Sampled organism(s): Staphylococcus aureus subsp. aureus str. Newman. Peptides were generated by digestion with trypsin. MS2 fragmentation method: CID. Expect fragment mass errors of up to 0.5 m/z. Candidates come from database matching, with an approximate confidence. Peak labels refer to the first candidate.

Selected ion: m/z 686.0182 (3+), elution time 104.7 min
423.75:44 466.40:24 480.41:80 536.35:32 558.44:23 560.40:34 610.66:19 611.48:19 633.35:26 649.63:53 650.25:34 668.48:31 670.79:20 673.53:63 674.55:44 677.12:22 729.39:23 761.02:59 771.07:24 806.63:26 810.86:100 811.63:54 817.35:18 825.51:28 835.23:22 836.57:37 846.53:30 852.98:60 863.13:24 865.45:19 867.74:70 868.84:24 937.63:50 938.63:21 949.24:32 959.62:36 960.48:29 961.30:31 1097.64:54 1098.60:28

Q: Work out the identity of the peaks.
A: 558.44 [y4] | 673.53 [y5] | 836.57 [y6] | 937.63 [y7] | 1097.64 [y8] | 761.02 [y12++] | 536.35 [b4] | 633.35 [b5] | 846.53 [b7] | 423.75 [b7++] | 959.62 [b8] | 480.41 [b8++] | 560.40 [b9++] | 806.63 [b13++] | 863.13 [b14++] | 729.39 [b6-H2O] | 938.63 [y7 iso1] | 1098.60 [y8 iso1]

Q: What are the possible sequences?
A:
- K(+8.01)FDHPNVIC(+57.02)TYDLLFR(+10.01) [99%]

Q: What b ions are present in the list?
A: b4, b5, b7, b8, b9, b13 and b14.

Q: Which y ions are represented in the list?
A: y4, y5, y6, y7, y8 and y12.

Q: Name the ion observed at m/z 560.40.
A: The peak at m/z 560.40 is assigned to b9++, which represents the first 9 residues (KFDHPNVIC), charge 2+.